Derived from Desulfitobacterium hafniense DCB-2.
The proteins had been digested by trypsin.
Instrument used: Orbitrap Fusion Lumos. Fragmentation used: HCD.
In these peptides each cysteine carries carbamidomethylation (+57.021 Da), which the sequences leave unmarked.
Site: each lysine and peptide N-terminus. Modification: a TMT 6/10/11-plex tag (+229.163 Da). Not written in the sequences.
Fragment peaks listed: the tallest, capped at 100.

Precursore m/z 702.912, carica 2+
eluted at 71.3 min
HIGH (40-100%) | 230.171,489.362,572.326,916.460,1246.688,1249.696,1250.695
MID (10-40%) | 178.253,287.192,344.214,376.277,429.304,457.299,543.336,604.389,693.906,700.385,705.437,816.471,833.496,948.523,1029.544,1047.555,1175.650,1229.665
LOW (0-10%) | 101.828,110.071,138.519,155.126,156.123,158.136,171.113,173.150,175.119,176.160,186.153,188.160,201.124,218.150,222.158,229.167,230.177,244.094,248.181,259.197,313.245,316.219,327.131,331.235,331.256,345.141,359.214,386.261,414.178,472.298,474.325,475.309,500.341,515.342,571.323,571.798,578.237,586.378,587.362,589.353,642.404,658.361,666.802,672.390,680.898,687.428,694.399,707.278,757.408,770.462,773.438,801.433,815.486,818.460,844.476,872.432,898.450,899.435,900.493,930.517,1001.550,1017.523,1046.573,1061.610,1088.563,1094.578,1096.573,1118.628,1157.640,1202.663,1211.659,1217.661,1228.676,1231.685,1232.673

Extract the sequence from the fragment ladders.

Charge 2+ and m/z 702.912 put the neutral mass of the precursor at 1403.809 Da.

y ladder, read from the C-terminal end, beginning with water plus a proton (19.018):
y1 376.277: +357.259 = K(+229.16)
y2 489.362: +113.085 = L/I
y3 604.389: +115.027 = D
y4 705.437: +101.048 = T
y5 833.496: +128.059 = Q
y6 948.523: +115.027 = D
y7 1061.610: +113.087 = L/I
y8 1118.628: +57.018 = G
Delta mass, final y ion to intact peptide (MH+): 286.19 = G with the terminal +229.16

b series from the N-terminal end, starting value H+ (1.007):
b1 287.192: +286.185 = G with the terminal +229.16
b2 344.214: +57.022 = G
b3 457.299: +113.085 = L/I
b4 572.326: +115.027 = D
b5 700.385: +128.059 = Q
b6 801.433: +101.048 = T
b7 916.460: +115.027 = D
b8 1029.544: +113.084 = L/I
From: last b ion; to: whole peptide (MH+ - H2O); difference: 357.26 = K(+229.16)

GGLDQTDLK matches; calculated mass 1403.803 Da. The mass differences alone cannot distinguish L from I.

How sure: 0.99
Ions assigned:
m/z 916.46: b7
m/z 572.33: b4
m/z 230.17: cleaved tag
m/z 489.36: y2
m/z 376.28: y1
m/z 833.50: y5
m/z 700.39: b5
m/z 429.30: a3
m/z 344.21: b2
m/z 457.30: b3
m/z 604.39: y3
m/z 1029.54: b8
m/z 705.44: y4
m/z 948.52: y6
m/z 287.19: b1
m/z 693.91: precursor-H2O++
m/z 816.47: y5-NH3
m/z 801.43: b6
m/z 1118.63: y8
m/z 259.20: a1
m/z 815.49: y5-H2O
m/z 898.45: b7-H2O
m/z 773.44: a6
m/z 672.39: a5
m/z 316.22: a2
m/z 1001.55: a8
m/z 694.40: precursor-NH3++
m/z 1061.61: y7
m/z 587.36: y3-NH3
m/z 327.13: internal DQT-H2O
m/z 899.44: b7-NH3
m/z 244.09: internal DQ
m/z 930.52: y6-H2O
m/z 345.14: internal DQT
m/z 687.43: y4-H2O
m/z 171.11: internal GL
m/z 586.38: y3-H2O